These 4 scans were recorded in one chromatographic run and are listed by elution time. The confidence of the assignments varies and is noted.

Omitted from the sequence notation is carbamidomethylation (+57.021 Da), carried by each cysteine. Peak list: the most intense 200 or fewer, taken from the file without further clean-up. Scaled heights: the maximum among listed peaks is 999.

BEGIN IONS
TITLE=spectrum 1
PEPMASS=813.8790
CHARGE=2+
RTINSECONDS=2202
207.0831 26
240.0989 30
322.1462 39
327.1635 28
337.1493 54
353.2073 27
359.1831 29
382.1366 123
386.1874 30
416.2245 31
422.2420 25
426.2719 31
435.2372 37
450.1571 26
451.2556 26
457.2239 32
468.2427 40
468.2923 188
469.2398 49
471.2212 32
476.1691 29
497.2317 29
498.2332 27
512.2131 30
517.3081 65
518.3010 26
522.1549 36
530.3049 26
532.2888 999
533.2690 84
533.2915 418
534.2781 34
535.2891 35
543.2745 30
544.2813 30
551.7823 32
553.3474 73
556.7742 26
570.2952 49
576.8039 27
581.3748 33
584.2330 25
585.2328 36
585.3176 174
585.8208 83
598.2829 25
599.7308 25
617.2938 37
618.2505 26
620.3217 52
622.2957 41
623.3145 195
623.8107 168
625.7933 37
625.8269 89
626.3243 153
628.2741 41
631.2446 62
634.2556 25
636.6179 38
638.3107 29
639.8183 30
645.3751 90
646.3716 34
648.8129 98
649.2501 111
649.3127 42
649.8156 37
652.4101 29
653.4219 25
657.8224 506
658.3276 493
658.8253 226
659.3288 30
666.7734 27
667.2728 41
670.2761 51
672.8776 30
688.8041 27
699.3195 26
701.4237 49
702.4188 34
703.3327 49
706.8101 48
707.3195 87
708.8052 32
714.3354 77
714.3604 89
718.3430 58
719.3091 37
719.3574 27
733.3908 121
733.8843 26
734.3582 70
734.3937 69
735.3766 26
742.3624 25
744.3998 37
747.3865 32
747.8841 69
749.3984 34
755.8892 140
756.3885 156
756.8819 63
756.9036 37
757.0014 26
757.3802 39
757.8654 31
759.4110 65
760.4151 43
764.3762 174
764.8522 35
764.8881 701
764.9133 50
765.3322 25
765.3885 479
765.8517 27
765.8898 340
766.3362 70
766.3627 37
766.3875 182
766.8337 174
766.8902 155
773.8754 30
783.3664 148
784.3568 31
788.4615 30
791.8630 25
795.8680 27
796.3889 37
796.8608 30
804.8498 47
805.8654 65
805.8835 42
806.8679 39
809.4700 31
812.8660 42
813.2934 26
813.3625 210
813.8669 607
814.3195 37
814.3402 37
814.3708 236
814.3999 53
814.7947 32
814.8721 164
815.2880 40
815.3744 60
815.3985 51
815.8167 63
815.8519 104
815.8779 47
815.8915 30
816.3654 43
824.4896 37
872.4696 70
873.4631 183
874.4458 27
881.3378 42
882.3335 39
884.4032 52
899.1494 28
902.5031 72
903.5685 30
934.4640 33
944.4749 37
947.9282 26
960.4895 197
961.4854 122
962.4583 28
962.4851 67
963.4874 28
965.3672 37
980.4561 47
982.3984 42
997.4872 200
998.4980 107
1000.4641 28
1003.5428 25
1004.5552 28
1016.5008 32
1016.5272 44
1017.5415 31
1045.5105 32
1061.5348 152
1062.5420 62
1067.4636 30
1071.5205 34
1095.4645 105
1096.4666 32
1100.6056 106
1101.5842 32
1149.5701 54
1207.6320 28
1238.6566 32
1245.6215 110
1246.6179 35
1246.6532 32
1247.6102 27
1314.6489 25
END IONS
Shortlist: {"TIS(ph)PSTSNNIPLM(ox)R": 0.99}
Matched intensity: 46%
Bond coverage: 9 of 13
Ions assigned: 382.14 = b3, 435.24 = y3, 468.24 = b5-H3PO4, 468.29 = y4-CH4SO, 532.29 = y4, 533.29 = y4 M+1, 581.37 = y5-CH4SO, 623.31 = y11++, 623.81 = y11++ M+1, 645.38 = y5, 649.25 = b6-H2O, 657.82 = y12-H3PO4++, 658.33 = y12-H3PO4++ M+1, 658.83 = y12-H3PO4++ M+2, 659.33 = y12-H3PO4++ M+3, 667.27 = b6, 706.81 = y12++, 714.36 = y13-H3PO4++, 759.41 = y6, 760.42 = y6 M+1, 764.89 = parent-H3PO4++, 765.39 = parent-H3PO4++ M+1, 765.89 = parent-H3PO4++ M+2, 766.39 = parent-H3PO4++ M+3, 873.46 = y7, 884.40 = b9-H3PO4, 960.49 = y8, 961.49 = y8 M+1, 962.49 = y8 M+2, 963.49 = y8 M+3, 965.37 = b9-NH3, 982.40 = b9, 997.49 = b10-H3PO4, 998.50 = b10-H3PO4 M+1, 1061.53 = y9, 1062.54 = y9 M+1, 1095.46 = b10, 1096.47 = b10 M+1, 1207.63 = b12-H3PO4, 1245.62 = y11, 1246.62 = y11 M+1, 1314.65 = y12-H3PO4

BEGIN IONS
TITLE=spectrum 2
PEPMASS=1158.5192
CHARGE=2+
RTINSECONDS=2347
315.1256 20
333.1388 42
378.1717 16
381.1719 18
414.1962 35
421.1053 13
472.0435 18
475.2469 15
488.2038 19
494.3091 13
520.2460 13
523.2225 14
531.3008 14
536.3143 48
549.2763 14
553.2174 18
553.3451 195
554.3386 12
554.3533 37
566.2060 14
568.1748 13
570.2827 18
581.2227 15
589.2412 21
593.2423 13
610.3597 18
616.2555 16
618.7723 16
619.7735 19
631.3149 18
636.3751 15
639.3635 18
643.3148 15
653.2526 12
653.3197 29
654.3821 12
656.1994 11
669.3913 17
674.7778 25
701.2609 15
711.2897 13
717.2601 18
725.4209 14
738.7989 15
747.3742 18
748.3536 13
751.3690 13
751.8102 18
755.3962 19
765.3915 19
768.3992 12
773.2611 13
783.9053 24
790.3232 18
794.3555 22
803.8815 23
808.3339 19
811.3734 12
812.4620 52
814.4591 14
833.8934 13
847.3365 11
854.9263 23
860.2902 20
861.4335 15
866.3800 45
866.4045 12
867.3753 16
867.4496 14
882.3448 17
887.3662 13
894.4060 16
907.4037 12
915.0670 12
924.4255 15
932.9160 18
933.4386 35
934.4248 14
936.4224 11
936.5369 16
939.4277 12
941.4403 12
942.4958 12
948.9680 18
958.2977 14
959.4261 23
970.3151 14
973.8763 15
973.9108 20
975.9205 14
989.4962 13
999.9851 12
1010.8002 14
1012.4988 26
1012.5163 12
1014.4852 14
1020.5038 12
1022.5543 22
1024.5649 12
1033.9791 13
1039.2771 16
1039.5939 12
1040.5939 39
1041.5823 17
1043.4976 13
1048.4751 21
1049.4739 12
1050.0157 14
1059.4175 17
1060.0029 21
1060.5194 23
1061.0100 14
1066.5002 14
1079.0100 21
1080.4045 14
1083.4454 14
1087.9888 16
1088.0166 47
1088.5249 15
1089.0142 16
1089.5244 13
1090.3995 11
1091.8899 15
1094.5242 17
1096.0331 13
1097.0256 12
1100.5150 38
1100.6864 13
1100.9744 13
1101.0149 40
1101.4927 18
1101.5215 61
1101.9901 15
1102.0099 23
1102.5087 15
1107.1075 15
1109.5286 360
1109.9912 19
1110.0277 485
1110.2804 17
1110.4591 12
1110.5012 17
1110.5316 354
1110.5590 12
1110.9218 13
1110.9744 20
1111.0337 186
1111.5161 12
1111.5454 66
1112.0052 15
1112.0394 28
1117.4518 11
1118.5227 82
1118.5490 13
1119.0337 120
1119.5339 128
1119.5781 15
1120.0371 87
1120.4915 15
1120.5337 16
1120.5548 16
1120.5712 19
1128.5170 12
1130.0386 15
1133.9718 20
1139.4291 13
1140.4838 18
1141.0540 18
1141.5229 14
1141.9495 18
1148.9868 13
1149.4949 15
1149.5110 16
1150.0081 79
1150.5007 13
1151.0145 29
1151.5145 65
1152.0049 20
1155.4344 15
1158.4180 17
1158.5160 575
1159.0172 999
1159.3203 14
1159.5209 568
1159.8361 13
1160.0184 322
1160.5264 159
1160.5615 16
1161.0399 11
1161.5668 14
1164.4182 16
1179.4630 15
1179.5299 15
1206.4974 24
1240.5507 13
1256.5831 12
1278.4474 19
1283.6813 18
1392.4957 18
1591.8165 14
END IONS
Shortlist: {"YGTMAEGRS(ph)EDNLSATPPALR": 0.90}
Matched intensity: 49%
Bond coverage: 7 of 20
Protein match: GTPase IMAP family member 5 (GIMAP5, Q96F15)
Protein's organism: Homo sapiens
Ions assigned: 536.31 = y5-NH3, 553.35 = y5, 554.35 = y5 M+1, 568.17 = internal RS(ph)ED, 653.25 = b6, 803.88 = y14++, 812.46 = y8, 866.38 = b8, 882.34 = b16++, 948.97 = y18-H3PO4++, 1022.55 = y10-NH3, 1039.59 = y10, 1048.48 = y19++, 1109.53 = parent-H3PO4++, 1110.03 = parent-H3PO4++ M+1, 1149.51 = parent-H2O++, 1150.01 = parent-NH3++, 1150.50 = parent-NH3++ M+1, 1158.52 = parent++, 1159.02 = parent++ M+1, 1159.52 = parent++ M+2, 1160.02 = parent++ M+3, 1179.46 = b11-H3PO4

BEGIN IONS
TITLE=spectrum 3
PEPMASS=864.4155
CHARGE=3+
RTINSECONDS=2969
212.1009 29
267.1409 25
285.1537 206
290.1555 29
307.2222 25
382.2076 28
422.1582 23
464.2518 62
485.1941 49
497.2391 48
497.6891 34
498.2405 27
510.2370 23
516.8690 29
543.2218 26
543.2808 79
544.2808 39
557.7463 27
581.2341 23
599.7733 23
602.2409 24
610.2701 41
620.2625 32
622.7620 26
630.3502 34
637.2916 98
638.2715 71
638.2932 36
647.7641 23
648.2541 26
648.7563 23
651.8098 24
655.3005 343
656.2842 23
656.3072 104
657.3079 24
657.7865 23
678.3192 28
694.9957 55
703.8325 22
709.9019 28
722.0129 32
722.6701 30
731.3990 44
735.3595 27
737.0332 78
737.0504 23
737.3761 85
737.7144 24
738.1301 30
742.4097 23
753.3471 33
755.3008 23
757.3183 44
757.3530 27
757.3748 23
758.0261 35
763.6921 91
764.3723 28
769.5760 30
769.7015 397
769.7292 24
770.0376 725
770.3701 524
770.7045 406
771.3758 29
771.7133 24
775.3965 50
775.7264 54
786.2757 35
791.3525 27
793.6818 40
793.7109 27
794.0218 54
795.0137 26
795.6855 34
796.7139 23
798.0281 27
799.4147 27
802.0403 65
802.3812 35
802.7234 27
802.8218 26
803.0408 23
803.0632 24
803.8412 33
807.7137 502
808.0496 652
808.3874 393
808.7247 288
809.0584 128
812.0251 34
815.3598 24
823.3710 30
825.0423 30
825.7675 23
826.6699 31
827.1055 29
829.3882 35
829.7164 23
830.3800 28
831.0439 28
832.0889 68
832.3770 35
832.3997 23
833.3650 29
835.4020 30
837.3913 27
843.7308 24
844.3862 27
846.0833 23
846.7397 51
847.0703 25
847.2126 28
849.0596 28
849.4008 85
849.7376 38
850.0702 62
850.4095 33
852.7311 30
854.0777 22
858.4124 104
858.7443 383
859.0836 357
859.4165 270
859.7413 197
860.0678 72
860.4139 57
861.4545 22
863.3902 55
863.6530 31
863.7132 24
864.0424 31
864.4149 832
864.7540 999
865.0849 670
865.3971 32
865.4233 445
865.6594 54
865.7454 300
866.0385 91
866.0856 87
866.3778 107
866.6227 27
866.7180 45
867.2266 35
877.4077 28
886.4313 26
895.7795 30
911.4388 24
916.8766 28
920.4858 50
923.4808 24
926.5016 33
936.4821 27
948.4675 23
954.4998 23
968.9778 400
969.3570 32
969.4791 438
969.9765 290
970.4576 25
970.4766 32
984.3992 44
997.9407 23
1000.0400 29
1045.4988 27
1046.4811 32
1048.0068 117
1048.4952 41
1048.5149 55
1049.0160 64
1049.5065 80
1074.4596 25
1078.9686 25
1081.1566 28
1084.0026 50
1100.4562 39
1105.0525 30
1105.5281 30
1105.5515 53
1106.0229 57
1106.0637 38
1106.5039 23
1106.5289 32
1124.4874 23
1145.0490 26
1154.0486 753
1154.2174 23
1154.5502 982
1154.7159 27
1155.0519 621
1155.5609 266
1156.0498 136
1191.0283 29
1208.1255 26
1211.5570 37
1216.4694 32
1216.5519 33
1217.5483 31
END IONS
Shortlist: {"GLNPDGTPALSTLGGFS(ph)PASKPSSPR": 0.80}
Ions assigned: 267.14 = b3-H2O, 285.15 = b3, 382.21 = b4, 497.24 = b5, 498.24 = b5 M+1, 543.28 = y5, 544.28 = y5 M+1, 637.29 = b7-H2O, 638.27 = b7-NH3, 638.29 = b7-H2O M+1, 655.30 = b7, 656.31 = b7 M+1, 657.31 = b7 M+2, 769.70 = y23+++, 770.04 = y23+++ M+1, 770.37 = y23+++ M+2, 770.70 = y23+++ M+3, 807.71 = y24+++, 808.05 = y24+++ M+1, 808.39 = y24+++ M+2, 808.72 = y24+++ M+3, 858.41 = parent-H2O+++, 858.74 = parent-NH3+++, 859.08 = parent-NH3+++ M+1, 859.42 = parent-NH3+++ M+2, 864.41 = parent+++, 864.75 = parent+++ M+1, 865.08 = parent+++ M+2, 865.42 = parent+++ M+3, 911.44 = y18-H2O++, 926.50 = y9, 936.48 = b10, 968.98 = y19++, 969.48 = y19++ M+1, 969.98 = y19++ M+2, 970.48 = y19++ M+3, 1048.01 = y21++, 1048.51 = y21++ M+1, 1049.02 = y21++ M+2, 1105.05 = y23-H3PO4++, 1105.53 = y22++, 1105.55 = y23-H3PO4++ M+1, 1106.02 = y22++ M+1, 1106.53 = y22++ M+2, 1145.05 = y23-H2O++, 1154.05 = y23++, 1154.55 = y23++ M+1, 1155.05 = y23++ M+2, 1155.56 = y23++ M+3

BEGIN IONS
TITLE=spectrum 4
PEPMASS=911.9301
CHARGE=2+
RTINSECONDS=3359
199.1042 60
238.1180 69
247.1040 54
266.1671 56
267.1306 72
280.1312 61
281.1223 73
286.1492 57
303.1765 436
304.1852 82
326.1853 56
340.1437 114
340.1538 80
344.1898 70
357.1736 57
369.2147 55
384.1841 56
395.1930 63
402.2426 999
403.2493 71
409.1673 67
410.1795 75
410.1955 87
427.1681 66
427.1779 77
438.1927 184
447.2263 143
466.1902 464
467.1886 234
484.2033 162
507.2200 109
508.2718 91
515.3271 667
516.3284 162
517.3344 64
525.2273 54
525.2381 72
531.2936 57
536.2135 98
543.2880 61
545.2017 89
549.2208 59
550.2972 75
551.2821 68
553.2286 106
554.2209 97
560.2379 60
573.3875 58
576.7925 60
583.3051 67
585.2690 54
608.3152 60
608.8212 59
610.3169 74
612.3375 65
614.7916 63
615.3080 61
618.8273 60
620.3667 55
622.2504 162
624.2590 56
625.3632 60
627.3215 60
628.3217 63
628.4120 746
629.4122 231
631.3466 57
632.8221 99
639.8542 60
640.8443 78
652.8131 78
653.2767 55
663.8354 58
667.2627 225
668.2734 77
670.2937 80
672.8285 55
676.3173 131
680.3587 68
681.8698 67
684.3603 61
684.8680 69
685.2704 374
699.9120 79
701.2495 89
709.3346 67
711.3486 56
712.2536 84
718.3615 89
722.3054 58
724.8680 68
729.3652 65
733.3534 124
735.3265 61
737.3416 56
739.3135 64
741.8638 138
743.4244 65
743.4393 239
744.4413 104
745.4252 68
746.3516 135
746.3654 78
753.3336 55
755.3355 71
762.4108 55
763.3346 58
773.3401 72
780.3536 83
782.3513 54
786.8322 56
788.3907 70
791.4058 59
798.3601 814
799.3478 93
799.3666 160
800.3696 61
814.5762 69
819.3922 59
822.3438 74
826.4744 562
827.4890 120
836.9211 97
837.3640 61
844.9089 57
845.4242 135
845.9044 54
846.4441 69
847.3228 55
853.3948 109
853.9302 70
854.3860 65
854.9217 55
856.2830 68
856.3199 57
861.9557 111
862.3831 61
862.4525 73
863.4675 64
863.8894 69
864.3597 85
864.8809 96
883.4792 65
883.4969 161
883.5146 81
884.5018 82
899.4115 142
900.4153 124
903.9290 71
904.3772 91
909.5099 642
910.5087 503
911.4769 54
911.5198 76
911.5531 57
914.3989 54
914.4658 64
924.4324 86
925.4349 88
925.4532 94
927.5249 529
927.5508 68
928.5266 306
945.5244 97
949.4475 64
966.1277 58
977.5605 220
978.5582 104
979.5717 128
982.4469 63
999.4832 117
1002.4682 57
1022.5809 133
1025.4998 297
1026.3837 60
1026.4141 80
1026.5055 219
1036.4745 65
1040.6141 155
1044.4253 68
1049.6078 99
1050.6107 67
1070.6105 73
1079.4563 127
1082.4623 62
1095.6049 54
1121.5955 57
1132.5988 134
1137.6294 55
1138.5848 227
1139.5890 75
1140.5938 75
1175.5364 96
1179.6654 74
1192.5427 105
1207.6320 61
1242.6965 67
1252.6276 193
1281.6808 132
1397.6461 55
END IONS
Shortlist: {"(pyro)-QIDSGSNLTT(ph)DLIVQR": 0.98}
Matched intensity: 41%
Bond coverage: 12 of 15
Protein match: Ethanolamine-phosphate cytidylyltransferase (PCYT2, Q99447)
Protein's organism: Homo sapiens
Ions assigned: 286.15 = y2-NH3, 303.18 = y2, 340.15 = b3, 402.24 = y3, 403.25 = y3 M+1, 409.17 = b4-H2O, 427.18 = b4, 466.19 = b5-H2O, 484.20 = b5, 515.33 = y4, 516.33 = y4 M+1, 517.33 = y4 M+2, 553.23 = b6-H2O, 628.41 = y5, 629.41 = y5 M+1, 667.26 = b7-H2O, 685.27 = b7, 733.35 = y13-H2O++, 743.44 = y6, 744.44 = y6 M+1, 780.35 = b8-H2O, 798.36 = b8, 799.37 = b8 M+1, 800.37 = b8 M+2, 826.47 = y7-H3PO4, 899.41 = b9, 900.42 = b9 M+1, 927.52 = y8-H3PO4, 928.53 = y8-H3PO4 M+1, 982.45 = b10-H3PO4, 1025.50 = y8, 1026.51 = y8 M+1, 1040.61 = y9-H3PO4, 1138.58 = y9, 1139.59 = y9 M+1, 1140.59 = y9 M+2, 1252.63 = y10

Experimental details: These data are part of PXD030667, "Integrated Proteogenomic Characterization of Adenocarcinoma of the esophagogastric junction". Material from Homo sapiens was analysed. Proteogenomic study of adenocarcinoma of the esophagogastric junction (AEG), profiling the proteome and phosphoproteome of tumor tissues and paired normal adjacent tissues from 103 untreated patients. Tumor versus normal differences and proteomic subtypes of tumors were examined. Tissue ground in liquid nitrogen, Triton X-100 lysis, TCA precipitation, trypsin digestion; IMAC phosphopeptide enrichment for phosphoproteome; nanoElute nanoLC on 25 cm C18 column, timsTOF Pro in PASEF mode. Protease used: trypsin.